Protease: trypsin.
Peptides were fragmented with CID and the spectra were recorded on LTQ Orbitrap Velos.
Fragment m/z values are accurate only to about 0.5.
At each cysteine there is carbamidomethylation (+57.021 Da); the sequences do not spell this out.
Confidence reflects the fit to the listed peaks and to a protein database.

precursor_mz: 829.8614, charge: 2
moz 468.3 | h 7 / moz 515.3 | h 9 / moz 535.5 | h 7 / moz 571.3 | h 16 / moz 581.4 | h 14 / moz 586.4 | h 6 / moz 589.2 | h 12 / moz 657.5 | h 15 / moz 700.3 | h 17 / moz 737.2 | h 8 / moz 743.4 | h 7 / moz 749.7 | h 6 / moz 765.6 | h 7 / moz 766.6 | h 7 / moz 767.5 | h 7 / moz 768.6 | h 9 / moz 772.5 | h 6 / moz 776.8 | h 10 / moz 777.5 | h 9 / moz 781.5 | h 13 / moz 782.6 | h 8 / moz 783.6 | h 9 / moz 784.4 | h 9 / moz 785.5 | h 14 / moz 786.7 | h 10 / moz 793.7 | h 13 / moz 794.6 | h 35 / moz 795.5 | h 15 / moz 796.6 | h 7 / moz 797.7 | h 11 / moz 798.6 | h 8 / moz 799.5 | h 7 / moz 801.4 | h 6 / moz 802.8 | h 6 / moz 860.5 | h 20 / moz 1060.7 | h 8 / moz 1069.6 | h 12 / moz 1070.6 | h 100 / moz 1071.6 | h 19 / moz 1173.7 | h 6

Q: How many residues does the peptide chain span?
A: A total of 15 residues.

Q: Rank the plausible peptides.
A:
1) DAEDGTPLCNACGIR(+10.01)	very strong

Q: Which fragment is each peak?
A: 515.3 -> y4 | 586.4 -> y5 | 700.3 -> y6 | 860.5 -> y7 | 1070.6 -> y9 | 772.5 -> y14^2 | 589.2 -> b6 | 571.3 -> b6-H2O | 781.5 -> b8-H2O | 782.6 -> b8-H2O 13C | 1071.6 -> y9 13C

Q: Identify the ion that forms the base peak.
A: m/z: 1070.6 | Ion: y9 | Description: the last 9 residues (PLCNACGIR), charge 1+

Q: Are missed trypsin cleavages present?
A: Count: 0.

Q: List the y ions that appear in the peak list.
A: y4, y5, y6, y7, y9 and y14.